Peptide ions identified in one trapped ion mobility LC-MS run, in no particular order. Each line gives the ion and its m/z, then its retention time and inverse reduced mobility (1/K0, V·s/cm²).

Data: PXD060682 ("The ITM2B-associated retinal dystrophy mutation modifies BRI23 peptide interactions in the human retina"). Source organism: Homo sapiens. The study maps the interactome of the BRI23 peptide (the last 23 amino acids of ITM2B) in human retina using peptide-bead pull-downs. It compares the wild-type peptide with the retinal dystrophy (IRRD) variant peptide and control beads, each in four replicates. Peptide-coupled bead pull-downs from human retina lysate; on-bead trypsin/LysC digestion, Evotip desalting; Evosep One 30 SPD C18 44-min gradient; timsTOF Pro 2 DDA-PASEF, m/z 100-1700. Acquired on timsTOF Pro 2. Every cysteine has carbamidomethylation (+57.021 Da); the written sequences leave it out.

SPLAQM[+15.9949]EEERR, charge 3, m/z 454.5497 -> 1/K0 0.755, RT 7.8 min
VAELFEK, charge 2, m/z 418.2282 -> 1/K0 0.758, RT 18.0 min
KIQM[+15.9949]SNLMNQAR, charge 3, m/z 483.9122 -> 1/K0 0.782, RT 11.6 min
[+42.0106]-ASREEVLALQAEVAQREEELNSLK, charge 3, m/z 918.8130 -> 1/K0 1.135, RT 40.5 min
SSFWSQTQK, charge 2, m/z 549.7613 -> 1/K0 0.867, RT 17.8 min
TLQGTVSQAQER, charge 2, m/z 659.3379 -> 1/K0 0.963, RT 11.2 min
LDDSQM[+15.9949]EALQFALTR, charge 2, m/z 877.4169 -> 1/K0 1.104, RT 40.7 min
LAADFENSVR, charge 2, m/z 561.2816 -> 1/K0 0.857, RT 18.9 min
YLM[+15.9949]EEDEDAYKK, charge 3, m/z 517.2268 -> 1/K0 0.805, RT 15.0 min
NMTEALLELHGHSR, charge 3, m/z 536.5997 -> 1/K0 0.823, RT 25.7 min
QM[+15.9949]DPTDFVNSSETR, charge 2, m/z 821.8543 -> 1/K0 1.045, RT 24.5 min
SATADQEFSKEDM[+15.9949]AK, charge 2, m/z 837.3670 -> 1/K0 1.127, RT 12.1 min
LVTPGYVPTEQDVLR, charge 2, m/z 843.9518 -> 1/K0 1.088, RT 31.0 min
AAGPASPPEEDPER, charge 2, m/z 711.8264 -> 1/K0 0.963, RT 10.4 min
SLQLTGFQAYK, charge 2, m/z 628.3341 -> 1/K0 0.935, RT 29.9 min
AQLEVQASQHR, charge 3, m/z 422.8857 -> 1/K0 0.752, RT 8.8 min
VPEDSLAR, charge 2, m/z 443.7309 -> 1/K0 0.789, RT 9.9 min
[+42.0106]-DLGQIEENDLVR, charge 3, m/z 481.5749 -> 1/K0 0.775, RT 27.6 min
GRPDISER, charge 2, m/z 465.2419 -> 1/K0 0.807, RT 6.3 min
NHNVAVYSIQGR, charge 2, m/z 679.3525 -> 1/K0 0.972, RT 14.1 min
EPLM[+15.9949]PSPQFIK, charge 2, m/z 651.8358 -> 1/K0 0.962, RT 32.1 min
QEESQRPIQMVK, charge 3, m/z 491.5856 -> 1/K0 0.802, RT 11.7 min
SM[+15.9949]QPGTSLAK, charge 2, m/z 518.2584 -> 1/K0 0.871, RT 10.8 min
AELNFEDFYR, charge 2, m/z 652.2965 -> 1/K0 0.947, RT 35.1 min
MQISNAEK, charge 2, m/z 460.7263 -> 1/K0 0.795, RT 8.8 min
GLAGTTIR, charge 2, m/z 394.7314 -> 1/K0 0.755, RT 12.2 min
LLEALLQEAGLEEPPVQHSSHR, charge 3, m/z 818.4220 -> 1/K0 0.985, RT 37.6 min
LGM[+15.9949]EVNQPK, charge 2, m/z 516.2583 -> 1/K0 0.854, RT 13.4 min
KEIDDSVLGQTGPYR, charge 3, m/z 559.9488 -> 1/K0 0.839, RT 20.3 min
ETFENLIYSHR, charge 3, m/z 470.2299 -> 1/K0 0.765, RT 29.9 min
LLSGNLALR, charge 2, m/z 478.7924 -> 1/K0 0.840, RT 24.3 min
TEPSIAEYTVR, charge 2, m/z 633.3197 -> 1/K0 0.933, RT 22.5 min
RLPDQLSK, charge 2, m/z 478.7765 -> 1/K0 0.828, RT 10.4 min
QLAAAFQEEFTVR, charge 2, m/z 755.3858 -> 1/K0 1.033, RT 33.8 min
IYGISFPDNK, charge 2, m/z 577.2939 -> 1/K0 0.915, RT 30.6 min
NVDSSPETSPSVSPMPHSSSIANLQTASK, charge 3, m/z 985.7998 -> 1/K0 1.053, RT 23.8 min
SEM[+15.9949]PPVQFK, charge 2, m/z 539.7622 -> 1/K0 0.852, RT 16.5 min